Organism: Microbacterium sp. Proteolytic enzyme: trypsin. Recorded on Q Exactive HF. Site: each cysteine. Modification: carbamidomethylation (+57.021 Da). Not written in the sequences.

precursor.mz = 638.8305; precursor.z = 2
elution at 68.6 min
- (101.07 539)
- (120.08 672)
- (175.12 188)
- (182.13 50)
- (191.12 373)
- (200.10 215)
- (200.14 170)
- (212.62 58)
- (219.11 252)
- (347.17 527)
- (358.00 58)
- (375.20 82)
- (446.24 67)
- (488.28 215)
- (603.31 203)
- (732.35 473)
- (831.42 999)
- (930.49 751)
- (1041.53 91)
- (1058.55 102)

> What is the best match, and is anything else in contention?
FAQVVEDIAER
Probability: 99%

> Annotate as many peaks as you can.
y1	175.12
y3	375.20
y4	488.28
y5	603.31
y6	732.35
y7	831.42
y8	930.49
y9	1058.55
b2	219.11
b3	347.17
b4	446.24
y9-17	1041.53
a2	191.12
int. AQ	200.10
imm(Q)	101.07
imm(F)	120.08